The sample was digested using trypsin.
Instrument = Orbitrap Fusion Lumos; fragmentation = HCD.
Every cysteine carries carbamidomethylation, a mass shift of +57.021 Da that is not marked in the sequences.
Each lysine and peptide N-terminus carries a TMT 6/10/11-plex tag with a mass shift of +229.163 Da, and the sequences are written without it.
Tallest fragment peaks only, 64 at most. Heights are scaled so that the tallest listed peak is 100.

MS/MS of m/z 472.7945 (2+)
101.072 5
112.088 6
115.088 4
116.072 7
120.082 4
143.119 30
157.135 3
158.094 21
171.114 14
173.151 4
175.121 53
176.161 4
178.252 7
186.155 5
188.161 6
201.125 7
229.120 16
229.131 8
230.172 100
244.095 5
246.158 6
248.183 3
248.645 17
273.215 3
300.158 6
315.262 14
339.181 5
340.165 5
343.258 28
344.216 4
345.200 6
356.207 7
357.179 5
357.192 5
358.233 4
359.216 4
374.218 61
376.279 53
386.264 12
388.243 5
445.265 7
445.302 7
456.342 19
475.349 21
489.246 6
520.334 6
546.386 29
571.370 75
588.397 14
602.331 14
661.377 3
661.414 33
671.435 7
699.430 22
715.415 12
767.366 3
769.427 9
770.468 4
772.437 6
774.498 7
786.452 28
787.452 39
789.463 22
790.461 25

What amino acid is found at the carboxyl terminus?
Arginine, R.

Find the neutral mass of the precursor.
M = (m/z − 1.00728) × 2 = 943.574 Da.

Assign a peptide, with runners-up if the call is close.
LLDGAAR
Match probability: 95%
Other candidates: -

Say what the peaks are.
175.121  y1
246.158  y2
374.218  y4
489.246  y5
602.331  y6
343.258  b1
456.342  b2
571.370  b3
699.430  b5
770.468  b6
158.094  y1-NH3
229.131  y2-NH3
356.207  y4-H2O
357.192  y4-NH3
315.262  a1
671.435  a5
244.095  int. DGA
357.179  int. LDGA
112.088  imm. R-NH3
230.172  tag ion

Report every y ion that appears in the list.
y1, y2, y4, y5 and y6.

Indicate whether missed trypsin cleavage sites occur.
Missed sites: 0.

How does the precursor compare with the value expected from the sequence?
Error in ppm: +9.6 (calculated m/z 472.7900).